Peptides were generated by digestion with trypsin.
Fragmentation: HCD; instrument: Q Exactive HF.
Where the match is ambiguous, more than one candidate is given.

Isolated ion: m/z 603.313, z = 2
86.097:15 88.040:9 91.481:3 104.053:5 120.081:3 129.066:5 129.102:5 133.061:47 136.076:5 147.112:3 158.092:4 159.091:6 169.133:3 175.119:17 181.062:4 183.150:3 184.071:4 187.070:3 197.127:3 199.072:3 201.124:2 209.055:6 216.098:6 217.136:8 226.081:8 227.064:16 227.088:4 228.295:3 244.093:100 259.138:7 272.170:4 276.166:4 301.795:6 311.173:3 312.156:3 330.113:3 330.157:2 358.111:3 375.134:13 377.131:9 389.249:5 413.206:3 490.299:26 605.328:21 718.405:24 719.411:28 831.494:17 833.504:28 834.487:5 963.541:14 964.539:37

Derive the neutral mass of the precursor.
1204.611 Da, which is the difference m/z − 1.00728 multiplied by 2.

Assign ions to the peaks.
175.12 -> y_1 +R, 276.17 -> y_2 +T, 389.25 -> y_3 +L, 490.30 -> y_4 +T, 605.33 -> y_5 +D, 718.41 -> y_6 +L, 831.49 -> y_7 +L, 244.09 -> b_2 +DQ, 375.13 -> b_3 +M, 158.09 -> y_1-NH3, 259.14 -> y_2-NH3, 226.08 -> b_2-H2O, 227.06 -> b_2-NH3, 358.11 -> b_3-NH3, 88.04 -> a_1, 216.10 -> a_2, 86.10 -> immonium L/I, 104.05 -> immonium M

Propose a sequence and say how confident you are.
DQMLLDTLTR - almost certain, 99%

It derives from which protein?
Guanylyl cyclase-activating protein 1 (GUCA1A, P46065, Bos taurus), residues 163 to 172 (not unique: other genes encoding it, 1).

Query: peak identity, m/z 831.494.
m/z 831.494 is assigned as y_7, that is, the last 7 residues (LLDTLTR), charge 1+.